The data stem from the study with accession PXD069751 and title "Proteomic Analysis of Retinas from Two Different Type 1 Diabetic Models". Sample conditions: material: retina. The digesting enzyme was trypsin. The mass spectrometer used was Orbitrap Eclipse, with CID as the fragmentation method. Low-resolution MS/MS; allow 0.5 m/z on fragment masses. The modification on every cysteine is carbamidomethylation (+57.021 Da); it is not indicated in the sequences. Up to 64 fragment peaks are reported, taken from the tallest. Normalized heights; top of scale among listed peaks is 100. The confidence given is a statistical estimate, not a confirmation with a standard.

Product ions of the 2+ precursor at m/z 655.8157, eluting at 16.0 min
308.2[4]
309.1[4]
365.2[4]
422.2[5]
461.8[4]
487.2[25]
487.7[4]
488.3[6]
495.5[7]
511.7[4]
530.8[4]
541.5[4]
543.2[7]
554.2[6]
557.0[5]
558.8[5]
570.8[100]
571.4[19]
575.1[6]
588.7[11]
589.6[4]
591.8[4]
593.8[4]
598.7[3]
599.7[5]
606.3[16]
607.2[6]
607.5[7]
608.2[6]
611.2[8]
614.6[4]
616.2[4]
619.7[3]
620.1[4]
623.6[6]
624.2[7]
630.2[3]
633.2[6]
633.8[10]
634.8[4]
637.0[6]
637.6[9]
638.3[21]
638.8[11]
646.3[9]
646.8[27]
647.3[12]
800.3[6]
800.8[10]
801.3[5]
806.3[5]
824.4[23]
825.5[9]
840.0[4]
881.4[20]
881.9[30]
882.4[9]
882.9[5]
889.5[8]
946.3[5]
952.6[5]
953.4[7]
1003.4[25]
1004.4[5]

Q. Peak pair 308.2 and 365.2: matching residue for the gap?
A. gap=57.0; residue=glycine (G); residue mass=57.0

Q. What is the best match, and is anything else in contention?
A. VAHGGTWDQPSR (99%)

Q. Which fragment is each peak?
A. 308.2: b_3, 365.2: b_4, 422.2: b_5, 487.2: y_4, 570.8: y_10^2, 606.3: y_11^2, 646.8: p-H2O^2, 806.3: b_8-H2O, 824.4: b_8, 825.5: b_8 iso1, 889.5: y_7, 952.6: b_9, 1003.4: y_9, 1004.4: y_9 iso1

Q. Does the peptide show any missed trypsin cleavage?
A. It has none.

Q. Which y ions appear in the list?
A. y4, y7, y9, y10 and y11.

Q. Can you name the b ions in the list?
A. b3, b4, b5, b8 and b9.

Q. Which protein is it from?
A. Aldehyde dehydrogenase, dimeric NADP-preferring (Aldh3a1, P47739), residues 303 to 314.